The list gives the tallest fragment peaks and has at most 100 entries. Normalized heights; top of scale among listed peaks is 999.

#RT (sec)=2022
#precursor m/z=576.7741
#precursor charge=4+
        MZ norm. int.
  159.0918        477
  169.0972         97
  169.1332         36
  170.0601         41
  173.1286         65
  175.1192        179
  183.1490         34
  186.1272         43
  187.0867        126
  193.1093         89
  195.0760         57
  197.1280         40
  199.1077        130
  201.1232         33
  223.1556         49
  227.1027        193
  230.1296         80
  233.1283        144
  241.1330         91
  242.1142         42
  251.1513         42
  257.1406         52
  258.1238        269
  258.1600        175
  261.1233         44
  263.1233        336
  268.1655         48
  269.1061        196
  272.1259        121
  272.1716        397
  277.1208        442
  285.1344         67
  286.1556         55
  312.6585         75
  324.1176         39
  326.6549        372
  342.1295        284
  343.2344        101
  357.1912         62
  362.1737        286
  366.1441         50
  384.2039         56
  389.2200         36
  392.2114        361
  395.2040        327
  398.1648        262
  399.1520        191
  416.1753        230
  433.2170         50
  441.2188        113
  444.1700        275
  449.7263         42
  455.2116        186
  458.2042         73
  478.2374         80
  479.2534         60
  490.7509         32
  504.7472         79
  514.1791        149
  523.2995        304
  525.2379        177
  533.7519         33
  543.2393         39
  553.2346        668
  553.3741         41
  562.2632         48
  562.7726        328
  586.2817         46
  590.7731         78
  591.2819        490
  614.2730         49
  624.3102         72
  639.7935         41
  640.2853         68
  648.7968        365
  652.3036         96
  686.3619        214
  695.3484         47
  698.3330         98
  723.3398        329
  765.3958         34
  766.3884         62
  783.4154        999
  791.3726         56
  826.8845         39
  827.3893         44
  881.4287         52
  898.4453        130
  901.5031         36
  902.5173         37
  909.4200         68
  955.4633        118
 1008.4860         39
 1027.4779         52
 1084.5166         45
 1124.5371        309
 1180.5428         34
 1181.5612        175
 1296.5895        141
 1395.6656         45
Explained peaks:
y1 +R 175.1192
y3 +GY 395.2040
y4 +K 523.2995
y5 +Y 686.3619
y6 +P 783.4154
y6 2+ 392.2114
y7 +D 898.4453
y7 2+ 449.7263
y8 +E 1027.4779
y9 +P 1124.5371
y9 2+ 562.7726
y10 +D[+57.0215] 1296.5895
y10 2+ 648.7968
y11 +V 1395.6656
y11 2+ 698.3330
y12 2+ +W 791.3726
y13 2+ +A 826.8845
b2 +HM 269.1061
b3 +F 416.1753
b4 +H 553.2346
b4 2+ 277.1208
b5 +V 652.3036
b5 2+ 326.6549
b6 +A 723.3398
b6 2+ 362.1737
b7 +W 909.4200
b7 2+ 455.2116
b8 +V 1008.4860
b8 2+ 504.7472
b9 +D[+57.0215] 1180.5428
b9 2+ 590.7731
y6-NH3 766.3884
y10-H2O 2+ 639.7935
y10-NH3 2+ 640.2853
b3-H2O 398.1648
a4 525.2379
a5 624.3102
a6 695.3484
a7 881.4287
internal-PE-CO 199.1077
internal-PE 227.1027
internal-AW-CO 230.1296
internal-PY-CO 233.1283
internal-FH-CO 257.1406
internal-AW 258.1238
internal-WV-CO 258.1600
internal-PY 261.1233
internal-VD[+57.0215] 272.1259
internal-FH 285.1344
internal-WV 286.1556
internal-PED-H2O 324.1176
internal-PED 342.1295
internal-VAW 357.1912
internal-FHV 384.2039
internal-PYK 389.2200
internal-D[+57.0215]PE 399.1520
internal-WVD[+57.0215] 458.2042
internal-D[+57.0215]PED 514.1791
immonium W 159.0918
y13 2+ 13C 827.3893
Matches: {"HMFHVAWVD[+57.0215]PEDPYKGYR": "low", "HMFHVAWVDPE[+57.0215]DPYKGYR": "very low", "HMFHVAWVDPED[+57.0215]PYKGYR": "very low"}

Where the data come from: The analysed material came from Homo sapiens. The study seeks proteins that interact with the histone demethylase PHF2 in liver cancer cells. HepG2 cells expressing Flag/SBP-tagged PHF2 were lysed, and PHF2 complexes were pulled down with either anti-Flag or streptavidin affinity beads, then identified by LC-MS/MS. Conditions of this sample: strain: HepG2; material: cells; genotype: overexpression of Flag/SBP-tagged PHF2; extract: streptavidin affinity pull-down; treatment: bait: Flag/SBP-PHF2. Enzymatic digestion was performed using trypsin. Instrument = Q Exactive; fragmentation = HCD.